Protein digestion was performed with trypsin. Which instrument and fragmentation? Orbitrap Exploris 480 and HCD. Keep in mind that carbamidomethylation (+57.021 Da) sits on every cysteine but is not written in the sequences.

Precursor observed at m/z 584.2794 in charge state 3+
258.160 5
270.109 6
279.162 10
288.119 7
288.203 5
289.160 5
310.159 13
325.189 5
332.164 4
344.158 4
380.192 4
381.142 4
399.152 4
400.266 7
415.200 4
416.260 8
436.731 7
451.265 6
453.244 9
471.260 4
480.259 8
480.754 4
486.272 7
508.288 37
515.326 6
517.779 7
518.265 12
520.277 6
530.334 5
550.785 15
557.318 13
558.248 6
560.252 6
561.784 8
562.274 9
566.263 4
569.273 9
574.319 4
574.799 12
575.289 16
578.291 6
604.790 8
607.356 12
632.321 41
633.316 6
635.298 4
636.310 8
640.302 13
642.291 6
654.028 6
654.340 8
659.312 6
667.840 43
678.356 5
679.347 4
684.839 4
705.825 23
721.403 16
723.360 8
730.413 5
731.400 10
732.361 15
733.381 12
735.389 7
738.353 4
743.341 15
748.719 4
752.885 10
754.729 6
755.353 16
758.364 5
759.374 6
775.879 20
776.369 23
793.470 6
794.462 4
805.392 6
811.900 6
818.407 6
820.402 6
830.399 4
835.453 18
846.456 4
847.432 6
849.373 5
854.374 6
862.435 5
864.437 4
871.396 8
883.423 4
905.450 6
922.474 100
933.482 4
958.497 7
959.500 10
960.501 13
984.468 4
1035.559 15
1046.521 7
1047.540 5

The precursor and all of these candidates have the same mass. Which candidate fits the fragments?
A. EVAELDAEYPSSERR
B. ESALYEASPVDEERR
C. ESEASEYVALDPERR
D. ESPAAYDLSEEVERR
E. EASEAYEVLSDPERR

Selected: E, EASEAYEVLSDPERR. Match counts for b and y ions: 0 for A, 2 for B, 3 for C, 0 for D and 12 for E.

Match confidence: high, 99%
Interpreted peaks: 667.840 [y11++], 632.321 [y10++], 775.879 [y13++], 732.361 [y12++], 550.785 [y9++], 557.318 [y4], 279.162 [y4++], 723.360 [y12-H2O++], 654.340 [y5-H2O], 486.272 [y8++], 436.731 [y7++], 288.119 [b3], 759.374 [y6], 270.109 [b3-H2O], 399.152 [b4-H2O], 380.192 [y6++]